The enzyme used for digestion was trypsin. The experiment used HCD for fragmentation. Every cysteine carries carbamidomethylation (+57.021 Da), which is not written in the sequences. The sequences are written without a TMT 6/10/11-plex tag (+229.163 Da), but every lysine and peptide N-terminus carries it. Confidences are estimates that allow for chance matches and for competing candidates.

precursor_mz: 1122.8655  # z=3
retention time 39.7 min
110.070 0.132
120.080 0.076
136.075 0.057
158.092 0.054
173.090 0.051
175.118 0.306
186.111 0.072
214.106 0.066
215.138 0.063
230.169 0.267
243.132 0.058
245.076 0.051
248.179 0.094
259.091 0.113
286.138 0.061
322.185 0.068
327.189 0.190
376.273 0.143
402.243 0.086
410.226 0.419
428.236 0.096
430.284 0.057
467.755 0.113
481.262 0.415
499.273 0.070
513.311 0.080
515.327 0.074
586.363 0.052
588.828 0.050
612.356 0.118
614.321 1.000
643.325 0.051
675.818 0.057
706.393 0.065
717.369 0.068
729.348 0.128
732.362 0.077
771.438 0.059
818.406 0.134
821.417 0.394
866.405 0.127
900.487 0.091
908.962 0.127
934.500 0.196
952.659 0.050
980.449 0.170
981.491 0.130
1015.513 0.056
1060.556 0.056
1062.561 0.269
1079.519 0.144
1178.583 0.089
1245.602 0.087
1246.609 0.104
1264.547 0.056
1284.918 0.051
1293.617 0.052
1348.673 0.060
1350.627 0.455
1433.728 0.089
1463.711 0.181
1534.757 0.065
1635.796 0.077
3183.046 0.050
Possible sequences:
1. SLFEDIQLEEVEAEEMTEDEGQAILNR	very strong, 99%
Modifications: only the fixed ones; Calculated monoisotopic mass: 3365.6024 Da; Precursor error: -8.2 ppm; Explained intensity: 28%; Bonds covered: 14 of 26
What each peak is: 175.118 -> y1; 402.243 -> y3; 515.327 -> y4; 586.363 -> y5; 771.438 -> y7; 900.487 -> y8; 1015.513 -> y9; 1245.602 -> y11; 430.284 -> b2; 706.393 -> b4; 821.417 -> b5; 934.500 -> b6; 1062.561 -> b7; 1433.728 -> b10; 158.092 -> y1-NH3; 120.080 -> imm F; 230.169 -> cleaved tag; 1246.609 -> y11+i